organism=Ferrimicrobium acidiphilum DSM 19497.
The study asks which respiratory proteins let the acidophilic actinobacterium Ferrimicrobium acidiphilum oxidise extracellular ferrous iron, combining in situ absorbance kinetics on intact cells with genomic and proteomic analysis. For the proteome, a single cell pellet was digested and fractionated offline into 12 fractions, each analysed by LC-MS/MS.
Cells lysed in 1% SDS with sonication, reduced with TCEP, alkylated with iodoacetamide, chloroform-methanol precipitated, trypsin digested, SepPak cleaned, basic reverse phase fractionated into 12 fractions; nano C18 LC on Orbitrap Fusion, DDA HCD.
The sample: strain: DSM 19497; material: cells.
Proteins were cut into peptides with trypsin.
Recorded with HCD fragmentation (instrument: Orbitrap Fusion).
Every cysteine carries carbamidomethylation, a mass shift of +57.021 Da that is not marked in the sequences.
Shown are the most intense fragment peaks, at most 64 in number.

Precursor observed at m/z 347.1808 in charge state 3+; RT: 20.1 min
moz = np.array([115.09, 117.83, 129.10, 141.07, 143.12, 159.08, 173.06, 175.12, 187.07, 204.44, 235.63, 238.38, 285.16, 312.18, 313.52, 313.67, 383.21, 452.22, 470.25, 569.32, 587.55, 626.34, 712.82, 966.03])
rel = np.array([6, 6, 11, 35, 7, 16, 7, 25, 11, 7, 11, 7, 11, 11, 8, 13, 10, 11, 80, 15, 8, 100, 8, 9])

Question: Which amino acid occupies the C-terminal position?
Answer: Arginine (R).

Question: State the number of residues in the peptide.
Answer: A total of 11 residues.

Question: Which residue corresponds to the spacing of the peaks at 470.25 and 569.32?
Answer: Gap of 99.07 observed, consistent with residue mass 99.07 for valine (V).

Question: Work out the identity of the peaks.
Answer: 175.12 -> y_1, 312.18 -> y_2, 383.21 -> y_3, 470.25 -> y_4, 235.63 -> y_4^2+, 569.32 -> y_5, 285.16 -> y_5^2+, 626.34 -> y_6, 313.67 -> y_6^2+, 187.07 -> b_2, 159.08 -> a_2, 173.06 -> int(DG)

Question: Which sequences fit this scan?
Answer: ADGGIGVSAHR
Probability correct: 99%

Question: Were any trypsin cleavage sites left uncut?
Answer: None present.

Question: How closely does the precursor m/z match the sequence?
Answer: The calculated m/z equals 347.1808; accordingly, the error equals -0.1 ppm.

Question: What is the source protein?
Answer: Cytochrome aa3 subunit 3 (FEAC_24980, A0A0D8FRA8), residues 175 to 185.